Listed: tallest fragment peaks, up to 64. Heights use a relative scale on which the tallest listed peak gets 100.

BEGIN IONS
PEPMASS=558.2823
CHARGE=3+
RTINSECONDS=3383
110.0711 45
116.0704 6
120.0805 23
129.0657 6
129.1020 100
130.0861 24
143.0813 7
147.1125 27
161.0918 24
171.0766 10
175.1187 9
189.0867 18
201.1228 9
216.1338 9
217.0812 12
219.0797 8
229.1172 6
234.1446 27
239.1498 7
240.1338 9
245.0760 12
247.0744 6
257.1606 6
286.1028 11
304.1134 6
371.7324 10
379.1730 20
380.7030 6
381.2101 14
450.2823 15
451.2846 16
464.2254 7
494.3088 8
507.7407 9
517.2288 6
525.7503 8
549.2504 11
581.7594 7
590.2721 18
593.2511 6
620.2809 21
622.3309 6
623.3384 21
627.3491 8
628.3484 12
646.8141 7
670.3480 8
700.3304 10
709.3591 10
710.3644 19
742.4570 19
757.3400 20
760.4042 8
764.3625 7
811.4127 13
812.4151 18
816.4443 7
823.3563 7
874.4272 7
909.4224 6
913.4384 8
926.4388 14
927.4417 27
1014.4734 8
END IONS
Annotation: 110.0711 -> immonium H | 120.0805 -> b2-H2O 2+ | 129.1020 -> y1-H2O | 130.0861 -> y1-NH3 | 147.1125 -> y1 | 216.1338 -> y2-H2O | 234.1446 -> y2 | 239.1498 -> b2-H2O | 240.1338 -> b2-NH3 | 257.1606 -> b2 | 380.7030 -> y6 2+ | 381.2101 -> y3 | 525.7503 -> b9 2+ | 581.7594 -> b10-NH3 2+ | 590.2721 -> b10 2+ | 623.3384 -> y5 | 646.8141 -> b11 2+ | 670.3480 -> b6 | 700.3304 -> y12-NH3 2+ | 760.4042 -> y6 | 764.3625 -> y13-NH3 2+ | 913.4384 -> b8
Assignment: KQQGLDENHELFSK, probability 99%
Elemental formula: C72H113N21O25; Theoretical neutral mass: 1671.8216 Da; Precursor error: +2.0 ppm; Backbone bonds with an ion: 8 of 13; Precursor neutral mass: 1671.825 Da; Order not shown by the fragments: K1-Q2, Q3-D6, E7-N8

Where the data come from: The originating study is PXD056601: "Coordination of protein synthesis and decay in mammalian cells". Sample source (organism): Mus musculus. Protease used: trypsin. Mass spectrometer Orbitrap Exploris 480, fragmentation HCD.